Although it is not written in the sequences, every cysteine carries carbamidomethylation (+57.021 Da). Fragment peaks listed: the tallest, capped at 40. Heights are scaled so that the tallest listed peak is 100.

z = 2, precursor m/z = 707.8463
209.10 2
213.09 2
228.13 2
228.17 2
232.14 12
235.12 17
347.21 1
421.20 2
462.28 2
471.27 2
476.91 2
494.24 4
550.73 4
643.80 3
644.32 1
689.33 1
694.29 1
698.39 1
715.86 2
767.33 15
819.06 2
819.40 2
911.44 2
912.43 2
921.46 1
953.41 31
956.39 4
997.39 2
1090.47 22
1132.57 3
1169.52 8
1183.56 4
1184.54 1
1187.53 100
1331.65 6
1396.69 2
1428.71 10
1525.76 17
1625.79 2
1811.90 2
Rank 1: KVPHWGTDFDGR
Confidence in the match: 0.99
Precursor error: -0.6 ppm
Explained intensity: 74%
From protein: Leupeptin-inactivating enzyme 1 (lieA2, A0ABY3ZF77)
Residues: 406-417
Species: Streptomyces rimosus
Precursor neutral mass: 1413.678 Da
Residues whose order the peaks leave open: G6-D8, F9-D10, G11-R12
Peaks accounted for: y(10)+ (1187.53), y(8)+ (953.41), y(9)+ (1090.47), PH internal (235.12), y(7)+ (767.33), y(2)+ (232.14), y(10)-H2O+ (1169.52), y(4)+ (494.24), b(10)+ (1183.56), y(11)++ (643.80), PHW internal (421.20), b(2)+ (228.17), b(4)+ (462.28), b(8)+ (921.46), PHWGTD internal (694.29)

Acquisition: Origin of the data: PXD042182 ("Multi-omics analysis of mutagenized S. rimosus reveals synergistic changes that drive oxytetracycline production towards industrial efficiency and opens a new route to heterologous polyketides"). This sample is of Streptomyces rimosus subsp. rimosus origin. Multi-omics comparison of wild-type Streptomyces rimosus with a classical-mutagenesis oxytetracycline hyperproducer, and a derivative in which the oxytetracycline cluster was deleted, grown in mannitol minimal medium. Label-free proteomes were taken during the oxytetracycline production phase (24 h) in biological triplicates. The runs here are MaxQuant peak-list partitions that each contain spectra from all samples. Experimental condition: material: cells. Peptides were produced with trypsin as the protease. The experiment used Q Exactive HF as its mass spectrometer. The software merged each recognised isotope cluster into one peak at charge 1.